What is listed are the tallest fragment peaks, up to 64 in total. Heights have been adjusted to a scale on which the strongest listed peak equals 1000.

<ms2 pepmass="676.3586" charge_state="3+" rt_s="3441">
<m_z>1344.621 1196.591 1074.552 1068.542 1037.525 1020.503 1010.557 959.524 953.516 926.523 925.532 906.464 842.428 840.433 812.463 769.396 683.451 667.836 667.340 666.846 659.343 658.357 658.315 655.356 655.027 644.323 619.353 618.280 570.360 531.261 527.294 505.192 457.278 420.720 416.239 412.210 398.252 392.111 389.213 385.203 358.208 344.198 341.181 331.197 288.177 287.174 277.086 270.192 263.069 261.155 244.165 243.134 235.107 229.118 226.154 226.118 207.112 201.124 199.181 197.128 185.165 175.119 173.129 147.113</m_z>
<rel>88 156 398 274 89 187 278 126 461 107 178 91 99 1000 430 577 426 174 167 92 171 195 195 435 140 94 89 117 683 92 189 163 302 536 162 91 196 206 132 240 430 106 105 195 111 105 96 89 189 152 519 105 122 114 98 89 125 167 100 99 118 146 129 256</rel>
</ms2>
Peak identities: y1 at 147.113, y2 at 244.165, y3 at 358.208, y4 at 457.278, y5 at 570.360, y6 at 683.451, y8 at 959.524, y9 at 1074.552, b2 at 270.192, b3 at 398.252, b4 at 527.294, b5 at 655.356, b6 at 769.396, b6^2 at 385.203, b7 at 840.433, b7^2 at 420.720, b8 at 953.516, b9 at 1068.542, b11 at 1344.621, y2-18 at 226.154, y3-17 at 341.181, y9-64 at 1010.557, b7-17^2 at 412.210, parent-64^3 at 655.027, int(ID-28) at 201.124, int(ID) at 229.118, int(EI) at 243.134, int(DM[Oxidation]) at 263.069, int(M[Oxidation]E) at 277.086, int(DM[Oxidation]E) at 392.111
Proposed sequence: RLQEQNAIDM[Oxidation]EIIVNPK, probability 99%
PTMs: oxidation on M10
Chemical formula: C86H147N25O29S
Error: +1.1 ppm
Share of listed intensity explained: 65%
Backbone bonds with an ion: 14 of 16
Source protein: UTP--glucose-1-phosphate uridylyltransferase (Ugp2, Q91ZJ5)
Location: 341-357
Taxon: Mus musculus
Neutral mass: 2026.054 Da

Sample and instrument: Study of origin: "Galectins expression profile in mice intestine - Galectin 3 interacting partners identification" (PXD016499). Species sampled: Mus musculus. Sample conditions: strain: C57BL/6; material: jejunum enterocytes. The digestion used trypsin. Fragmentation: HCD.